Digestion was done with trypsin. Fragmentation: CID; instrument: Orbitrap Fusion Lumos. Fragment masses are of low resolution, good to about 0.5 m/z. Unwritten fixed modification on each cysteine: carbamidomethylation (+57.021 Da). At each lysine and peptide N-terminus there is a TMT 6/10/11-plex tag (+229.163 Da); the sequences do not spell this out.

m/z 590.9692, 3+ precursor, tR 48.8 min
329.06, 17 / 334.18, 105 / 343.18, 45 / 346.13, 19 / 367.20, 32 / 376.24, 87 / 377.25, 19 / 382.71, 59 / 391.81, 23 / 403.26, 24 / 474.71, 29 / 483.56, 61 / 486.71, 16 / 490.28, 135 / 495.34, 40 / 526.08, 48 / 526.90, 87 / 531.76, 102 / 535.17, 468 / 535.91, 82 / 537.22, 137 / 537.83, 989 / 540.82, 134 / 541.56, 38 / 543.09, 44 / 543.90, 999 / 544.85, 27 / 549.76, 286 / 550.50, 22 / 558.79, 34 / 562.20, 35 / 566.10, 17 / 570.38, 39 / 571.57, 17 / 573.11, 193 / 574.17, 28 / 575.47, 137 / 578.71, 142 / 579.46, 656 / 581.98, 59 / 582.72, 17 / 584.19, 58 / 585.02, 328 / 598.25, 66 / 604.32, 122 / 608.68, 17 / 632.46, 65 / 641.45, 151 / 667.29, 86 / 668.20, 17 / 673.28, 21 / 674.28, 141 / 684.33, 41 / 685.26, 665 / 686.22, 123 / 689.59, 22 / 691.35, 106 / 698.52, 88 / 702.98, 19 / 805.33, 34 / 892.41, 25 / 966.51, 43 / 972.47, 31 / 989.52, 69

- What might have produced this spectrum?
  HCASPPSNSNNK
Probability: 99%

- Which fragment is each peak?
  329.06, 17 [unassigned] / 334.18, 105 [unassigned] / 343.18, 45 [b4++] / 346.13, 19 [unassigned] / 367.20, 32 [b1+] / 376.24, 87 [y1+] / 377.25, 19 [y1+ 13C] / 382.71, 59 [unassigned] / 391.81, 23 [unassigned] / 403.26, 24 [y5++] / 474.71, 29 [b7-H2O++] / 483.56, 61 [unassigned] / 486.71, 16 [unassigned] / 490.28, 135 [y2+] / 495.34, 40 [y7++] / 526.08, 48 [unassigned] / 526.90, 87 [unassigned] / 531.76, 102 [b8-H2O++] / 535.17, 468 [unassigned] / 535.91, 82 [unassigned] / 537.22, 137 [unassigned] / 537.83, 989 [unassigned] / 540.82, 134 [b8++] / 541.56, 38 [unassigned] / 543.09, 44 [unassigned] / 543.90, 999 [y8++] / 544.85, 27 [unassigned] / 549.76, 286 [unassigned] / 550.50, 22 [unassigned] / 558.79, 34 [unassigned] / 562.20, 35 [unassigned] / 566.10, 17 [unassigned] / 570.38, 39 [unassigned] / 571.57, 17 [unassigned] / 573.11, 193 [unassigned] / 574.17, 28 [unassigned] / 575.47, 137 [b9-H2O++] / 578.71, 142 [unassigned] / 579.46, 656 [unassigned] / 581.98, 59 [unassigned] / 582.72, 17 [unassigned] / 584.19, 58 [b9++] / 585.02, 328 [prec-H2O+++] / 598.25, 66 [b3+] / 604.32, 122 [y3+] / 608.68, 17 [unassigned] / 632.46, 65 [unassigned] / 641.45, 151 [b10++] / 667.29, 86 [b4-H2O+] / 668.20, 17 [b4-H2O+ 13C] / 673.28, 21 [unassigned] / 674.28, 141 [y4-NH3+] / 684.33, 41 [unassigned] / 685.26, 665 [b4+] / 686.22, 123 [b4+ 13C] / 689.59, 22 [unassigned] / 691.35, 106 [y4+] / 698.52, 88 [b11++] / 702.98, 19 [unassigned] / 805.33, 34 [y5+] / 892.41, 25 [y6+] / 966.51, 43 [b7+] / 972.47, 31 [y7-NH3+] / 989.52, 69 [y7+]